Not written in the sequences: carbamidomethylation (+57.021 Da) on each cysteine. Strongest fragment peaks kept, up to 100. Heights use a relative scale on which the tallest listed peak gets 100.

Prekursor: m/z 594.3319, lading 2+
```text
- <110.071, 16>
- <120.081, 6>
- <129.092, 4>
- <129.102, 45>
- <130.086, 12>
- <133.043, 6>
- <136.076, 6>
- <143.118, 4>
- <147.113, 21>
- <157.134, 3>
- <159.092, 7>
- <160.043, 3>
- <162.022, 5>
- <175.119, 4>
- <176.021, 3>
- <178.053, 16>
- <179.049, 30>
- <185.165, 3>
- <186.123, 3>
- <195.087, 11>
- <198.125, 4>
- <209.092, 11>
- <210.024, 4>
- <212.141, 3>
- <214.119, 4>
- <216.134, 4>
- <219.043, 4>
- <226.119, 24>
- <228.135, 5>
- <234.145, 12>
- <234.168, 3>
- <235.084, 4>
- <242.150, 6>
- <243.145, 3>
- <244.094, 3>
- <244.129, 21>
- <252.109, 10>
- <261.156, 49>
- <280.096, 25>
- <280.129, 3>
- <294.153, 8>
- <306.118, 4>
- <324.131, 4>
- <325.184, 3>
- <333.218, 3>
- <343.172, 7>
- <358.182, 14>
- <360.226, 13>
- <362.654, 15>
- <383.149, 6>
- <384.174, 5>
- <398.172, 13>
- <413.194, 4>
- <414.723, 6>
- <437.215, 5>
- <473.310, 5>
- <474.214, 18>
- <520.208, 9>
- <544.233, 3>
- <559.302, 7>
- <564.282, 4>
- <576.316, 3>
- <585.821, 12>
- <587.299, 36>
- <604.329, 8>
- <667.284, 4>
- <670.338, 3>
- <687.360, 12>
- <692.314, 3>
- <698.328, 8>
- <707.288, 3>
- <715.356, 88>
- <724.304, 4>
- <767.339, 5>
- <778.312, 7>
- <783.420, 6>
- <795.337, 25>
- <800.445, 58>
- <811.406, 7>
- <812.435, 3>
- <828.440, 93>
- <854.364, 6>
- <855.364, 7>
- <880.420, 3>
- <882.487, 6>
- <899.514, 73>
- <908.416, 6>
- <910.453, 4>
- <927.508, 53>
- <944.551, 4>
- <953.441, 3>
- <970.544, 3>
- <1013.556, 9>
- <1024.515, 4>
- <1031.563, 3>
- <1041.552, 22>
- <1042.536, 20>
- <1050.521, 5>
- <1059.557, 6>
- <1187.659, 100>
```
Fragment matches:
m/z 129.102: y1-H2O
m/z 130.086: y1-NH3
m/z 147.113: y1
m/z 243.145: y2-H2O
m/z 244.129: y2-NH3
m/z 261.156: y2
m/z 294.153: b5^2+
m/z 343.172: b3
m/z 358.182: b6^2+
m/z 360.226: y3
m/z 414.723: b7^2+
m/z 473.310: y4
m/z 474.214: b4
m/z 559.302: a5
m/z 585.821: parent-NH3^2+
m/z 587.299: b5
m/z 687.360: a6
m/z 698.328: b6-NH3
m/z 715.356: b6
m/z 800.445: a7
m/z 828.440: b7
m/z 899.514: a8
m/z 927.508: b8
m/z 1013.556: a9
m/z 1031.563: y9
m/z 1041.552: b9
m/z 1187.659: parent
Candidate sequences:
- RGEMLQLVNK (99%)
Molecular formula: C50H90N16O15S | Theoretical neutral mass: 1186.6492 Da | Precursor mass error: +0.0 ppm | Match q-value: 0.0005 | Protein match: MCG1035416 (mCG_1035416, A0ABJ3HKR0) | Residues: 129-138 | Taxon: Mus musculus | Observed mass: 1186.649 Da

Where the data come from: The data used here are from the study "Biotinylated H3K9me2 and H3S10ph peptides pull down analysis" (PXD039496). Organism(s): Mus musculus. Sample details: strain: EGFP-SSC cell line; material: spermatogonial stem cell lysate; time: 48 h differentiation co-culture; extract: biotin-streptavidin peptide pull-down, on-bead digest. Enzyme used for proteolysis: trypsin. Note that the instrument was Orbitrap Fusion Lumos. The peak lists were processed by MaxQuant, which moves fragments of known charge to their 1+ m/z.